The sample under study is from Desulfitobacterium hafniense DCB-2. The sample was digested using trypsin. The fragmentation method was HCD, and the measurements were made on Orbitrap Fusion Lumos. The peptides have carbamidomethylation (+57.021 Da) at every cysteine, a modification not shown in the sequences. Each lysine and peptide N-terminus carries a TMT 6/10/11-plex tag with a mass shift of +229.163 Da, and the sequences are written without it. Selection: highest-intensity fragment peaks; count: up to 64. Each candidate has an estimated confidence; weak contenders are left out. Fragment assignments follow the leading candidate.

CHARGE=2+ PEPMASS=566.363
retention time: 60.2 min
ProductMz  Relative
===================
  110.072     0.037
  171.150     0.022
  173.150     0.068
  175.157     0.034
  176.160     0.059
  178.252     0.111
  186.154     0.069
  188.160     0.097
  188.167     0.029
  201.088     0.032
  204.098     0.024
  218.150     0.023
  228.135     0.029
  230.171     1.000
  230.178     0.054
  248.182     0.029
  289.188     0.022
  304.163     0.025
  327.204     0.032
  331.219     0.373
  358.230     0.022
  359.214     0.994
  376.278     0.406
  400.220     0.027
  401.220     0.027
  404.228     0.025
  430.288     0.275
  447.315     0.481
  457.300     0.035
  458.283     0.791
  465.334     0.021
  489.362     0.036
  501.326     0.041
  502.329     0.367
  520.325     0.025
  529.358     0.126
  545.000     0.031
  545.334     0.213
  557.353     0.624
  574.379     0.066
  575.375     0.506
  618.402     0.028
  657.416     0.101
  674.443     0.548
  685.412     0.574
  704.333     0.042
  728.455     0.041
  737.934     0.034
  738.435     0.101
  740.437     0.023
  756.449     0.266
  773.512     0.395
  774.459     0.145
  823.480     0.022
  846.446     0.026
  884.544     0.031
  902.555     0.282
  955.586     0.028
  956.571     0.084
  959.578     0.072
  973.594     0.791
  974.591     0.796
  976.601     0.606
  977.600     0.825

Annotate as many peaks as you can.
228.135 (int. VAG); 230.171 (whole tag); 327.204 (int. VVAG); 331.219 (a1); 359.214 (b1); 376.278 (y1); 430.288 (a2); 447.315 (y2); 458.283 (b2); 529.358 (a3); 557.353 (b3); 575.375 (y4); 657.416 (y5-NH3); 674.443 (y5); 685.412 (b5); 728.455 (a6); 738.435 (b6-H2O); 756.449 (b6); 773.512 (y6)

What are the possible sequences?
EVVAGAK
Chance of being right: 95%
Alternative assignments: none in contention

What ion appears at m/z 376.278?
Peak m/z 376.278 -> y1: the last residue (K), charge 1+.

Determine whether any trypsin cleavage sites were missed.
Missed sites: 0.

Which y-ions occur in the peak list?
y1, y2, y4, y5 and y6.

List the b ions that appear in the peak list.
b1, b2, b3, b5 and b6.